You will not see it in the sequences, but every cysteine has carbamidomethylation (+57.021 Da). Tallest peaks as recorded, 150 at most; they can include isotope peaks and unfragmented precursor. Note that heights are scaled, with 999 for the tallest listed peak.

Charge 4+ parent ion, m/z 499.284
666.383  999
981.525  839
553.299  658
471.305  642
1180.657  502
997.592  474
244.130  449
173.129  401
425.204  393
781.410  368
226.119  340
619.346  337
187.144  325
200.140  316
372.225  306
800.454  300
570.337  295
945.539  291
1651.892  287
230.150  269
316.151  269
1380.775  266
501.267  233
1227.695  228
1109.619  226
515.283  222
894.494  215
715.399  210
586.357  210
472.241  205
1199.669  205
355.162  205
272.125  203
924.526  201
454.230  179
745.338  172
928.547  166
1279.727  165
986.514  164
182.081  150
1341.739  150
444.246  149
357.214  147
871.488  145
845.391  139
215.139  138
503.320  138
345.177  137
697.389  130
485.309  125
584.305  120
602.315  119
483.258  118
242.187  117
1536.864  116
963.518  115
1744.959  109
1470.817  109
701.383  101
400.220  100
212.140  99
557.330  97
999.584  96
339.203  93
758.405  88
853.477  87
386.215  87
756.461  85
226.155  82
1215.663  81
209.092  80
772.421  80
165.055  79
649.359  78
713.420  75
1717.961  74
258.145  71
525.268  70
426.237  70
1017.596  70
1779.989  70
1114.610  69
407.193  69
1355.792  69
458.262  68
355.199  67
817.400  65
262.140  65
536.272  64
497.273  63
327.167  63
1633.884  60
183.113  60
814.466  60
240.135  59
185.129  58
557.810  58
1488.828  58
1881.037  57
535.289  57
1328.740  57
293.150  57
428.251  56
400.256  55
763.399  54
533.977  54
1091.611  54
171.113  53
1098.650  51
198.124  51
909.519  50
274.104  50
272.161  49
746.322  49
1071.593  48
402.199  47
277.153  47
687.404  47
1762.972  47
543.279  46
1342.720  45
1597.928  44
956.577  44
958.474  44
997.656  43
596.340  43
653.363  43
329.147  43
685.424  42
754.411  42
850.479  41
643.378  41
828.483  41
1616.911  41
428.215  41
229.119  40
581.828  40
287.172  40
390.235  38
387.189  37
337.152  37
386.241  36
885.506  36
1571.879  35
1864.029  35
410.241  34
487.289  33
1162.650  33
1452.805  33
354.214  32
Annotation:
ion	m/z
y1	182.081
y3	425.204
y4	553.299
y4++	277.153
y5	666.383
y6	781.410
y7	894.494
y8	981.525
y9	1109.619
y10	1180.657
y11	1279.727
y12	1380.775
y14	1536.864
y15	1651.892
y16	1779.989
y17	1881.037
b2	215.139
b4	458.262
b5	515.283
b5++	258.145
b7	715.399
b8	814.466
b9	885.506
b13	1328.740
y2-NH3	293.150
y3-H2O	407.193
y4-H2O	535.289
y4-NH3	536.272
y5-NH3	649.359
y6-H2O	763.399
y8-H2O	963.518
y9-H2O	1091.611
y10-H2O	1162.650
y10-H2O++	581.828
y15-H2O	1633.884
y16-NH3	1762.972
b5-H2O	497.273
b6-H2O	596.340
b7-H2O	697.389
a2	187.144
a5	487.289
a7	687.404
int(DGV)	272.125
int(TVA)	272.161
int(AKS)	287.172
int(SID)	316.151
int(TKD-H2O)	327.167
int(TKD)	345.177
int(DLK)	357.214
int(KDK)	372.225
int(VAKS)	386.241
int(KDGV)	400.220
int(TVAK)	400.256
int(TKDG)	402.199
int(KSID)	444.246
int(DLKD)	472.241
int(LKDK)	485.309
Top hit: ITKDGVTVAKSIDLKDKY
Posterior probability: 99%
Mods: none
Chemical formula: C89H152N22O29
Calculated monoisotopic mass: 1993.1096 Da
Matched intensity: 46%
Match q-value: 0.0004
Protein match: Chaperonin homolog Hsp-60, mitochondrial (hsp-60, P50140)
Position in protein: 64-81
Neutral mass: 1993.107 Da
Order taken from the database: D16-K17

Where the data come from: The sample comes from Caenorhabditis elegans. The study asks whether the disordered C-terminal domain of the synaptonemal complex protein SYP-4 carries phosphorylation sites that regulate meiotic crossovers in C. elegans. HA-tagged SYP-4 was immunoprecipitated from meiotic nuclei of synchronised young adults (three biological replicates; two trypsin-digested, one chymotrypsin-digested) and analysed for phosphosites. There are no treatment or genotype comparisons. Sample details: strain: syp-4::ha(ie29); gfp::cosa-1(meIs8); genotype: HA-tagged SYP-4, GFP-tagged COSA-1; material: meiotic nuclei from germline; time: young adult (48 hours after L1); medium: peptone-enriched nematode growth medium with E. coli OP50; treatment: bait: anti-HA antibody (SYP-4::HA); extract: anti-HA immunoprecipitation, in-gel digestion. Proteins were cut into peptides with chymotrypsin.